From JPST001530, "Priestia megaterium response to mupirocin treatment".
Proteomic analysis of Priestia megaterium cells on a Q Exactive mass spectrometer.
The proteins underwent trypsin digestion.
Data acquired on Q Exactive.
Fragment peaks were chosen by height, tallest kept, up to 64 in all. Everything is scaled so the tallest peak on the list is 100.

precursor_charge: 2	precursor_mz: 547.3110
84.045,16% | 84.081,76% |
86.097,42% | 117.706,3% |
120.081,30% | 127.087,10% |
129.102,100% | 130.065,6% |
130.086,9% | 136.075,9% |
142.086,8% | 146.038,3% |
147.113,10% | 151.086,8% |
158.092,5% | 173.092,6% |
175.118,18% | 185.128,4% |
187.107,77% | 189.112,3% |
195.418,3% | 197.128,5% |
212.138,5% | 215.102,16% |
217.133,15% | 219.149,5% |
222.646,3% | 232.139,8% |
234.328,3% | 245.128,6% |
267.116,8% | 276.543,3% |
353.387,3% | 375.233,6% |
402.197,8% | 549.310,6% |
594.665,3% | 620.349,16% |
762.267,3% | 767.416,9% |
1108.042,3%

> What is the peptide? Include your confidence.
1. KTPFANFIR, probability 0.99

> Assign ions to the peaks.
175.118: y1 +R, 549.310: y4 +NFI, 620.349: y5 +A, 767.416: y6 +F, 158.092: y1-17, 212.138: b2-18, 84.081: imm. K-17, 86.097: imm. L/I, 120.081: imm. F